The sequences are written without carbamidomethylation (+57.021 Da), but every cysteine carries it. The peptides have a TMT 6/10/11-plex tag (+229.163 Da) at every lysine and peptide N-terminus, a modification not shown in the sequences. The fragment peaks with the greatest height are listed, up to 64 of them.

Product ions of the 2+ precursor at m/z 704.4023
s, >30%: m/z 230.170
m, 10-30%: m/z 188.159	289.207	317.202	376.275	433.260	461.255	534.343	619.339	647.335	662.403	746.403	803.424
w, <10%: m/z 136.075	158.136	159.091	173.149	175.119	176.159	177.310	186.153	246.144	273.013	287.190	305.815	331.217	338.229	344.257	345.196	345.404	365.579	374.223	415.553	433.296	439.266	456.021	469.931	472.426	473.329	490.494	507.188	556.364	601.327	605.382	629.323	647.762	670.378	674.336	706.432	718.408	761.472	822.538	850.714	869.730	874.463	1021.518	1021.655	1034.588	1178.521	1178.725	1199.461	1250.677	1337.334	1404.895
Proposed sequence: SGSWVGATGK
Certainty: 99%
Modified residues: only the fixed ones
Calculated monoisotopic mass: 1406.7924 Da
Intensity explained: 70%
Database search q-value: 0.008
What each peak is: [(230.170, "intact tag"), (461.255, "b3"), (647.335, "b4"), (619.339, "a4"), (376.275, "y1"), (662.403, "y5"), (803.424, "b6"), (317.202, "b1"), (433.260, "a3"), (534.343, "y3"), (289.207, "a1"), (746.403, "b5"), (761.472, "y6"), (374.223, "b2"), (433.296, "y2"), (605.382, "y4"), (159.091, "imm W"), (874.463, "b7"), (718.408, "a5"), (629.323, "b4-H2O"), (1034.588, "y8")]

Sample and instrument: The enzyme used for digestion was trypsin. Instrument = Q Exactive; fragmentation = HCD.